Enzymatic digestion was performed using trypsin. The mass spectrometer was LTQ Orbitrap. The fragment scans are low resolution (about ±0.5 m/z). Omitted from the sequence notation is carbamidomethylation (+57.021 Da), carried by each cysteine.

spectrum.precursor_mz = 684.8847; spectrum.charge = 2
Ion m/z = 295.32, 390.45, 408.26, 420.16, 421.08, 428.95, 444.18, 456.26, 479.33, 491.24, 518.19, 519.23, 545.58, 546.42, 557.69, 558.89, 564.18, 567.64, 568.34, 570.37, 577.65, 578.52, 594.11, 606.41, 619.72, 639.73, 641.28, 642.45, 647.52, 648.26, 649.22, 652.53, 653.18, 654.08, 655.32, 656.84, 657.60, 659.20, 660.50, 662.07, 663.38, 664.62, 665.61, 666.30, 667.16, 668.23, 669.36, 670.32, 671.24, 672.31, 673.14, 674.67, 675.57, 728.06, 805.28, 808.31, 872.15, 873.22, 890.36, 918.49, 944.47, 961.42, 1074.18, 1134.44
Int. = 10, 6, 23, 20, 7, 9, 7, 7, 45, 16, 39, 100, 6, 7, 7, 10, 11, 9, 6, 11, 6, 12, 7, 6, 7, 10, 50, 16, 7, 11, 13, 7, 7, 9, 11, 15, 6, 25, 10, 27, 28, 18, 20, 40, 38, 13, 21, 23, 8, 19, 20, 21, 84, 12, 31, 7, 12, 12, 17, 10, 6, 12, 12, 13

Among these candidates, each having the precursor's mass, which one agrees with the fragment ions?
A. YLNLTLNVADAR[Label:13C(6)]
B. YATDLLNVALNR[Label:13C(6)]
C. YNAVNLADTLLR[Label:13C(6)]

It is B, YATDLLNVALNR[Label:13C(6)].

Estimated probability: 0.99
Annotated peaks: y2 (295.32); y3 (408.26); y4 (479.33); b5 (564.18); y5 (578.52); b6-H2O (659.20); precursor-H2O²⁺ (675.57); y7 (805.28); b8 (890.36); y8 (918.49); b9-NH3 (944.47); b9 (961.42); y10 (1134.44)